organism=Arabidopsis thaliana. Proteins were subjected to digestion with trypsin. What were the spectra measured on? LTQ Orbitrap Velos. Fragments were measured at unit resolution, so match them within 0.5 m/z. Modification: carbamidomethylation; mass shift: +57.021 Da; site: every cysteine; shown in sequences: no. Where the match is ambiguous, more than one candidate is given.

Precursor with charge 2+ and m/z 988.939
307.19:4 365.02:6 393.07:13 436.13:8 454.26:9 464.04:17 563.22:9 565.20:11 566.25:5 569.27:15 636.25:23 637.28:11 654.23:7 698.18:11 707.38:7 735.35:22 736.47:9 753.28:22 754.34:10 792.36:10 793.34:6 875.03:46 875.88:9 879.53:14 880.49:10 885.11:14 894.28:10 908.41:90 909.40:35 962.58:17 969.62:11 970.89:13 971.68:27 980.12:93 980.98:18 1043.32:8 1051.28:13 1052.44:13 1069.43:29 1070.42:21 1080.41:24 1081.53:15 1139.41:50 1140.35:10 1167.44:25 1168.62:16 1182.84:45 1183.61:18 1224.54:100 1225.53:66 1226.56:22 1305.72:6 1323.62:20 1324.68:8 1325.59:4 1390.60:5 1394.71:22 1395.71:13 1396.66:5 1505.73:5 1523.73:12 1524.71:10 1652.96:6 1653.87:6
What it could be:
1. [Acetyl]-WPGAEAVGSGDPLEDFCK - fairly confident, 85%
PTMs: acetylation on the N-terminus
Theoretical neutral mass: 1975.8622 Da
Share of listed intensity explained: 66%
Neutral mass: 1975.863 Da
Stretches of unproven order: P2-E5, G10-D11, P12-L13, D15-F16, C17-K18
Marked peaks:
307.19 4 y2
365.02 6 b3-H2O
393.07 13 ?
436.13 8 b4-H2O
454.26 9 y3 or b4
464.04 17 ?
563.22 9 ?
565.20 11 b5-H2O
566.25 5 ?
569.27 15 y4
636.25 23 b6-H2O
637.28 11 b6-H2O iso1
654.23 7 b6
698.18 11 y5
707.38 7 ?
735.35 22 b7-H2O
736.47 9 b7-H2O iso1
753.28 22 b7
754.34 10 b7 iso1
792.36 10 b8-H2O
793.34 6 ?
875.03 46 y17^2
875.88 9 ?
879.53 14 ?
880.49 10 ?
885.11 14 ?
894.28 10 ?
908.41 90 y7
909.40 35 y7 iso1
962.58 17 ?
969.62 11 ?
970.89 13 ?
971.68 27 ?
980.12 93 precursor-H2O^2
980.98 18 ?
1043.32 8 ?
1051.28 13 ?
1052.44 13 ?
1069.43 29 b11
1070.42 21 b11 iso1
1080.41 24 y9
1081.53 15 y9 iso1
1139.41 50 ?
1140.35 10 ?
1167.44 25 y10
1168.62 16 y10 iso1
1182.84 45 ?
1183.61 18 ?
1224.54 100 y11
1225.53 66 y11 iso1
1226.56 22 ?
1305.72 6 y12-H2O
1323.62 20 y12
1324.68 8 y12 iso1
1325.59 4 ?
1390.60 5 b14-H2O
1394.71 22 y13
1395.71 13 y13 iso1
1396.66 5 ?
1505.73 5 ?
1523.73 12 y14 or b15
1524.71 10 ?
1652.96 6 ?
1653.87 6 ?